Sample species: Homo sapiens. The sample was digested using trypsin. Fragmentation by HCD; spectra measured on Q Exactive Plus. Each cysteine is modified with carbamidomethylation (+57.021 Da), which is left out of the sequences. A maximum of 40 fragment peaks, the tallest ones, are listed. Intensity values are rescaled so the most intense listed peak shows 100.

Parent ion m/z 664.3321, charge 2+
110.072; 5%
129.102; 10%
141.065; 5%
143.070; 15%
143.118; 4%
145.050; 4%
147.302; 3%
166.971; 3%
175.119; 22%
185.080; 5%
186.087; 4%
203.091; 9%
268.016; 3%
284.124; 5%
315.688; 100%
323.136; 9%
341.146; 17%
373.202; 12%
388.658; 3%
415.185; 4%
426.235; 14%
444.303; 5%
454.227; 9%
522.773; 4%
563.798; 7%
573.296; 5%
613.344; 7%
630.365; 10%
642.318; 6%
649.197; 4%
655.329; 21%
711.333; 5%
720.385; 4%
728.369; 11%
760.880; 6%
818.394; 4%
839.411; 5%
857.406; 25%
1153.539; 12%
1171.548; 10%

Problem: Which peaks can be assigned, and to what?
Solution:
mz,ion
175.12,y1
444.30,y3
630.37,y5
373.20,y6 2+
522.77,y9 2+
573.30,y10 2+
284.12,b3
341.15,b4
454.23,b5
1153.54,b11
613.34,y5-NH3
728.37,y6-NH3
857.41,y7-NH3
323.14,b4-H2O
426.24,a5
655.33,precursor-H2O 2+

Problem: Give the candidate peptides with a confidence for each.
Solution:
1. (-17.03)-QATGIEDGELRR | 99%

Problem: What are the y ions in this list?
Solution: y1, y3, y5, y6, y9 and y10.

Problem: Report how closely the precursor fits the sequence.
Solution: Error in ppm: -2.4 (calculated m/z 664.3337).

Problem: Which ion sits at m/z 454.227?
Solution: At m/z 454.227: b5, corresponding to the first 5 residues (QATGI), charge 1+.

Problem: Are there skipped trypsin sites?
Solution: Uncut after R11; total 1.